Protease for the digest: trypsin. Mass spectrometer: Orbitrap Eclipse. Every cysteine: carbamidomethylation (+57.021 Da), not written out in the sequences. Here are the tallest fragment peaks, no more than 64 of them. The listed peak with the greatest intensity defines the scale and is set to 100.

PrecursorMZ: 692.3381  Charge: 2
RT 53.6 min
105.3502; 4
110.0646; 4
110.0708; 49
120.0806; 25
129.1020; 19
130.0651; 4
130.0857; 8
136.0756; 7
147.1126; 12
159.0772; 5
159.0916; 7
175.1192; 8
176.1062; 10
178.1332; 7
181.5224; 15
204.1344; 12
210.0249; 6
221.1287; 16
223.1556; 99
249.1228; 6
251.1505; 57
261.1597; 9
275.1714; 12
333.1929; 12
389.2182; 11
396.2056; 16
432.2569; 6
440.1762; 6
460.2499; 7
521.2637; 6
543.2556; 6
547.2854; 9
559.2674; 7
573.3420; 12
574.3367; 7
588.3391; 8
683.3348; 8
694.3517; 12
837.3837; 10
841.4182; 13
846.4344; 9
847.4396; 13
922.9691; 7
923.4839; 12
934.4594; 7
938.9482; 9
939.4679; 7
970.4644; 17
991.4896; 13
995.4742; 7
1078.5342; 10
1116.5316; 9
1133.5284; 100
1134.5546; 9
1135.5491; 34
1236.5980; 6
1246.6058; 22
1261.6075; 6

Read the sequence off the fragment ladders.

Given a precursor m/z of 692.3381 and a charge of 2+, the neutral mass equals 1382.662 Da.

Reading the y ions from the C-terminus, with water plus a proton (19.018) as the start:
y1 147.1126: +128.0948 = K
y2 204.1344: +57.0218 = G
y3 275.1714: +71.0370 = A
y4 389.2182: +114.0468 = N
y5 460.2499: +71.0317 = A
y6 547.2854: +87.0355 = S
y7 694.3517: +147.0663 = F
y8 841.4182: +147.0665 = F
y9 970.4644: +129.0462 = E
y10 1133.5284: +163.0640 = Y
y11 1246.6058: +113.0774 = L/I
From the last y ion up to MH+: 137.06 = H

The b series is read from the N-terminus and starts from a proton (1.007):
b2 251.1505: +250.1432 = a gap (could be H + L/I, in either order)
b4 543.2556: +292.1051 = a gap (could be E + Y, in either order)
b6 837.3837: +294.1281 = possibly F + F

Calculated mass 1382.662 Da; matched peptide HIYEFFSANAGK. The steps do not tell L from I, so the letters chosen there are not shown by the ladders.

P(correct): 99%
Matched peaks:
110.0708  imm. H
120.0806  imm. F
129.1020  y_1-H2O
130.0857  y_1-NH3
136.0756  imm. Y
147.1126  y_1
159.0772  int(SA)
204.1344  y_2
223.1556  a_2
251.1505  b_2
275.1714  y_3
389.2182  y_4
396.2056  b_3-H2O
460.2499  y_5
543.2556  b_4
547.2854  y_6
683.3348  precursor-H2O++
694.3517  y_7
837.3837  b_6
841.4182  y_8
970.4644  y_9
995.4742  b_8
1133.5284  y_10
1246.6058  y_11